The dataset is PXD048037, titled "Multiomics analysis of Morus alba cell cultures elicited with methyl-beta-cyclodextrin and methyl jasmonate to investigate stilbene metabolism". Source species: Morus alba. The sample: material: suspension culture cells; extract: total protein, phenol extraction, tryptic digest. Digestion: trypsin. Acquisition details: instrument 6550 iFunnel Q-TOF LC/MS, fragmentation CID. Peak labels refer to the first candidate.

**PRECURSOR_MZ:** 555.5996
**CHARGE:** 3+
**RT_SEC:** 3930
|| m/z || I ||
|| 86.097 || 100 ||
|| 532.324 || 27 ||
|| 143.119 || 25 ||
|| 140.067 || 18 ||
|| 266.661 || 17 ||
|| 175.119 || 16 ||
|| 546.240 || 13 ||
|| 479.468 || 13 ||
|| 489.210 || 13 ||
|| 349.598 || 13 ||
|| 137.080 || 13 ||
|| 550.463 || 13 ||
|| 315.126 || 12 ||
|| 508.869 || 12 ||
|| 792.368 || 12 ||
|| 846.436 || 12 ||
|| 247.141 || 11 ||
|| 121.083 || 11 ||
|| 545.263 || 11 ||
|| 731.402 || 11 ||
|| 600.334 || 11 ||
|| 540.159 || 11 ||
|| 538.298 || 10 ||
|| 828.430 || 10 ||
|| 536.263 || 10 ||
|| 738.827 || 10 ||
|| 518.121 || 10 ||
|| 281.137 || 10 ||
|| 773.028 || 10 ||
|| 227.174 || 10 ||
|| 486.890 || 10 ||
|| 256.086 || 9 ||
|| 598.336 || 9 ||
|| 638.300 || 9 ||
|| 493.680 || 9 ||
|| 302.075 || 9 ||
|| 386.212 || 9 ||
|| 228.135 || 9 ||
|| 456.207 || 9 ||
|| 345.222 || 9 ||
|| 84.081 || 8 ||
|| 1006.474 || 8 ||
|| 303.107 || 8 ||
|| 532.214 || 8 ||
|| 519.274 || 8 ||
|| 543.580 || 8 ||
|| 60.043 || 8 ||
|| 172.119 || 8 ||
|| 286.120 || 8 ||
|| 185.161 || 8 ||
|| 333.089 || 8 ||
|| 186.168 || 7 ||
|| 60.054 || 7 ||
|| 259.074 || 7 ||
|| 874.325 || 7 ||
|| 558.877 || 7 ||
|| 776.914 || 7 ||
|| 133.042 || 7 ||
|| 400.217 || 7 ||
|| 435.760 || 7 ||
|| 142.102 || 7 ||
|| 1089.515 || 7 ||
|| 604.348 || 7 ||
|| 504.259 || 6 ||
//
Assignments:
* 86.10 = imm. L/I
* 133.04 = imm. C(cam)
* 143.12 = a(2)+
* 175.12 = y(1)+
* 266.66 = y(4)++
* 315.13 = DGAA internal
* 489.21 = b(5)+
* 532.32 = y(4)+
* 738.83 = y(14)-H2O++
* 828.43 = y(8)-H2O+
* 846.44 = y(8)+
* 1006.47 = y(9)+
Leading candidate: GISAC(+57.02)AVC(+57.02)DGAAPIFR [fairly high, 90%]
Modifications: carbamidomethylation on C5 and carbamidomethylation on C8
Chemical formula: C70H113N21O22S2
Monoisotopic mass: 1663.7810 Da
Precursor error: -2.4 ppm
Neutral mass: 1663.777 Da
Order not shown by the fragments: G1-C5, A6-V7, D9-A12, P13-F15